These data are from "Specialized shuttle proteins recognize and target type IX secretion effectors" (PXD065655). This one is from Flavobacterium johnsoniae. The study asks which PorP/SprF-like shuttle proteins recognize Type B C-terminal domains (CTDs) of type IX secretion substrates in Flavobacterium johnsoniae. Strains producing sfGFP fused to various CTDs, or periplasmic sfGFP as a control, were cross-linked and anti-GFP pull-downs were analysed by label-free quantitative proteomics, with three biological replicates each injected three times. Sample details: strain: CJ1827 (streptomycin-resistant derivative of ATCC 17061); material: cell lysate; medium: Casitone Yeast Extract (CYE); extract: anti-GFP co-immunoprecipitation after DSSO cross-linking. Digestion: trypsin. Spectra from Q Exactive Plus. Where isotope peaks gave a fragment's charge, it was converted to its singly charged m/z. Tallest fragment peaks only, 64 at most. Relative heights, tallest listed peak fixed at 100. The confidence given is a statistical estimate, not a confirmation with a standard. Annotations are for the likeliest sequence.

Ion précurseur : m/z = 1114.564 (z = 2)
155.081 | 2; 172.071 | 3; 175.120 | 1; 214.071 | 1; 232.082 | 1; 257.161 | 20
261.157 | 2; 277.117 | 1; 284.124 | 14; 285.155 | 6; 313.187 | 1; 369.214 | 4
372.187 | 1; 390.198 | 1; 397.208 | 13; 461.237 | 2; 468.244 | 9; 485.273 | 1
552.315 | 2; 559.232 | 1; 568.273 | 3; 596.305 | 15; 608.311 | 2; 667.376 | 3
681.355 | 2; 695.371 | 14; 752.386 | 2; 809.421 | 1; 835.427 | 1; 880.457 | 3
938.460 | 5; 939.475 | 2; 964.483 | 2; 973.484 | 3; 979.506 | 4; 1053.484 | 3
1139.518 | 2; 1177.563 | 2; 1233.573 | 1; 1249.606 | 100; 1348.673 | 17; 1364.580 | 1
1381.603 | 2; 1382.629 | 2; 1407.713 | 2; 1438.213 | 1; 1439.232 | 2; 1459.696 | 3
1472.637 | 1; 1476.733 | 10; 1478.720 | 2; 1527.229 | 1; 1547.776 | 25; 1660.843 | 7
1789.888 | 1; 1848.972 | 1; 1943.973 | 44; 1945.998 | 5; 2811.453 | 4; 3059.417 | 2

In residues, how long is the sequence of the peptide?
A total of 19 residues.

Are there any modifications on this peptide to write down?
Yes, this peptide has carbamidomethylation on the N-terminus.

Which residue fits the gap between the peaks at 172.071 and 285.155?
A difference of 113.084 is observed; it matches leucine or isoleucine (L/I), residue mass 113.084.

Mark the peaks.
175.120 -> y(1) +R, 552.315 -> y(4) +TYL, 809.421 -> y(6) +QE, 938.460 -> y(7) +E, 1053.484 -> y(8) +D, 1249.606 -> y(10) +PV, 1348.673 -> y(11) +V, 1476.733 -> y(12) +Q, 1660.843 -> y(14) +IA, 1789.888 -> y(15) +E, 1943.973 -> y(17) +PG, 172.071 -> b(1) +[Carbamidomethyl]-N, 285.155 -> b(2) +L, 568.273 -> b(5) +PGE, 681.355 -> b(6) +I, 752.386 -> b(7) +A, 880.457 -> b(8) +Q, 1547.776 -> b(14), 1459.696 -> y(12)-NH3, 257.161 -> a(2), 155.081 -> int. PG, 284.124 -> int. PGE, 313.187 -> int. IAQ, 397.208 -> int. LPGE, 468.244 -> int. PGEIA, 596.305 -> int. PGEIAQ

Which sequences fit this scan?
[Carbamidomethyl]-NLPGEIAQVPVDEQETYLR 90%

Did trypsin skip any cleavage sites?
No, none.